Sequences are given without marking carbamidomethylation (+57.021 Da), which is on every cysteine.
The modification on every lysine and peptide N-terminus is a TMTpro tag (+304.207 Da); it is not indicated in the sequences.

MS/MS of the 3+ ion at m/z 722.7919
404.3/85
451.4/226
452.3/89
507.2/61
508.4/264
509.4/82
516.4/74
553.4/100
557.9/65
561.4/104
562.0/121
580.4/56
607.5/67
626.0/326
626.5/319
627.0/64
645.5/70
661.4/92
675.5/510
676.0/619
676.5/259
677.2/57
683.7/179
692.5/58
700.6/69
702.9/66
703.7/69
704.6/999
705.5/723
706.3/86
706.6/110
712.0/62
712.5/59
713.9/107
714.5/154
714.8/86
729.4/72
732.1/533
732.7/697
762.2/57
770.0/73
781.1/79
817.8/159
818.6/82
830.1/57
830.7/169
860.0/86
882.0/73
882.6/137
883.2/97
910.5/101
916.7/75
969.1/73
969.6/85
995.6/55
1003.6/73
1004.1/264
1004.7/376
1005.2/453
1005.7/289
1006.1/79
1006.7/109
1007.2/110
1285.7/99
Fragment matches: b(1) 404.3, y(1) 451.4, y(1) M+1 452.3, y(2) 508.4, y(2) M+1 509.4, b(5)^2 561.4, y(3) 607.5, b(6)^2 626.0, b(7)^2 675.5, y(4) 704.6, b(8)^2 732.1, y(5) 817.8, y(5) M+1 818.6, b(10)^2 830.1, y(11)^2 882.0, y(6) 916.7
Proposed sequence: VGVKEEVLPVGK
Posterior probability: 0.99
Chemical formula: C81[13C]21H175N17[15N]6O26
Theoretical neutral mass: 2165.3605 Da
Error: -3.1 ppm
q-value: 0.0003
From protein: Proliferation marker protein Ki-67 (MKI67, P46013)
Position in protein: 2006-2017
Protein's organism: Homo sapiens
Observed mass: 2165.354 Da
Order not fixed by the main ion series: G2-E5

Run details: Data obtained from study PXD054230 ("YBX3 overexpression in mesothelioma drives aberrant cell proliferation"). Sample from Homo sapiens. Protease: trypsin. Acquired on Orbitrap Fusion Lumos with CID. Fragments were measured at unit resolution, so match them within 0.5 m/z.